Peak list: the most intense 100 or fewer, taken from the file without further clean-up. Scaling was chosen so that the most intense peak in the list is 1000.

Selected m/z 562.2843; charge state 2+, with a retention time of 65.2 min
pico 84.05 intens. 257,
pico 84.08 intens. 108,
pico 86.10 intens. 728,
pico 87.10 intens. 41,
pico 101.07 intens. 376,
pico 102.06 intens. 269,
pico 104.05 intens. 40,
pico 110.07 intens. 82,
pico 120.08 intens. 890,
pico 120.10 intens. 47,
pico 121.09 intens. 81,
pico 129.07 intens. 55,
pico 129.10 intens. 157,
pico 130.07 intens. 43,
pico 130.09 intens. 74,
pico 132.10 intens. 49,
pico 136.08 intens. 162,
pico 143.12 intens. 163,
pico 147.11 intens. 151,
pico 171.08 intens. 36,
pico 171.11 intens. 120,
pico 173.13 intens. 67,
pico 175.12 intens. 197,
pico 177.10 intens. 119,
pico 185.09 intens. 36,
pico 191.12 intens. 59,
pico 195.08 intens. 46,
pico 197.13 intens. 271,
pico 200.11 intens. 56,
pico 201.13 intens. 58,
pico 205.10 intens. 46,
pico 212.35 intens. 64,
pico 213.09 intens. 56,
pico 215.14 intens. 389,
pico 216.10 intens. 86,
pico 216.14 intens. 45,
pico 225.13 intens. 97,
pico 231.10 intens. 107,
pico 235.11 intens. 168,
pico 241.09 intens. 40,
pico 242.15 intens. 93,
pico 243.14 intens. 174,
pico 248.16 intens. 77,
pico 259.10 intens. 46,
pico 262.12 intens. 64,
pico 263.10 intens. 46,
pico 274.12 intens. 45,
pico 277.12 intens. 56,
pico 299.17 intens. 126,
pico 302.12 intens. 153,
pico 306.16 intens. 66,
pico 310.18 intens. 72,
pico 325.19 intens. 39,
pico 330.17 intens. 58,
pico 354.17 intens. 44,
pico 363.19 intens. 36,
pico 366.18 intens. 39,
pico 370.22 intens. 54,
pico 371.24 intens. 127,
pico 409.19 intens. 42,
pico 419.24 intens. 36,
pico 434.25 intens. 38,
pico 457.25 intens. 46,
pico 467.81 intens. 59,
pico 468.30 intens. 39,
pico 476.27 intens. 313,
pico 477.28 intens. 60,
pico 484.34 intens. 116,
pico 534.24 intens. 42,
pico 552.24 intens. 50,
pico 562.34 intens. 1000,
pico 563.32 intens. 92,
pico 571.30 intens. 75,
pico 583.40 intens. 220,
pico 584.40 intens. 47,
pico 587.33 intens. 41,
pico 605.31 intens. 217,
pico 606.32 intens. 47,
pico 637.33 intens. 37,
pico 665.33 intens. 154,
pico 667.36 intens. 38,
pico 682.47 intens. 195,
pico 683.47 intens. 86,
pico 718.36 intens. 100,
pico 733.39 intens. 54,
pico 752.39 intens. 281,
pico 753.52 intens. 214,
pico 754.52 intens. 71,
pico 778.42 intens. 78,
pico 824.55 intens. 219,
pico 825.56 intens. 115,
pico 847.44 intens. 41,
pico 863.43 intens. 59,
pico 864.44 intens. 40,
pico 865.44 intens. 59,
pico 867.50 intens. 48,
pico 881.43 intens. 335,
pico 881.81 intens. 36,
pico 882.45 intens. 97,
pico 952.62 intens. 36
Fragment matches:
* 120.08 = F immonium
* 86.10 = L/I immonium
* 215.14 = a2
* 881.43 = y7
* 476.27 = y4
* 752.39 = y6
* 102.06 = a1
* 84.05 = E-H2O immonium
* 605.31 = y5
* 175.12 = y1
* 243.14 = b2
* 225.13 = b2-H2O
* 121.09 = F immonium isotope
* 306.16 = y2
* 477.28 = y4 isotope
* 606.32 = y5 isotope
* 216.14 = a2 isotope
* 354.17 = b3-H2O
* 87.10 = L/I immonium isotope
* 104.05 = M immonium
Candidate peptides:
#1 EIEFEGLMR (99%)
Monoisotopic mass: 1122.5379 Da
Error: +14.3 ppm
Intensity explained: 37%
Protein's organism: Homo sapiens
Measured neutral mass: 1122.554 Da
Cleavage: one end was not made by the enzyme
Stretches of unproven order: E1-I2, G6-L7

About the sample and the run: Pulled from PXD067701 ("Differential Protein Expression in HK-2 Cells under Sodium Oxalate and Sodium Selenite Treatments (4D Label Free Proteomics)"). Taxon: Homo sapiens. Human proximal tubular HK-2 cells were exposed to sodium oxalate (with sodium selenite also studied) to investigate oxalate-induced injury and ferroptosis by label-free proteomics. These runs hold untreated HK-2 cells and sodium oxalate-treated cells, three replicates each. Recorded for this sample: strain: HK-2; material: cells. Protein cleavage by trypsin. Measured on Q Exactive (HCD).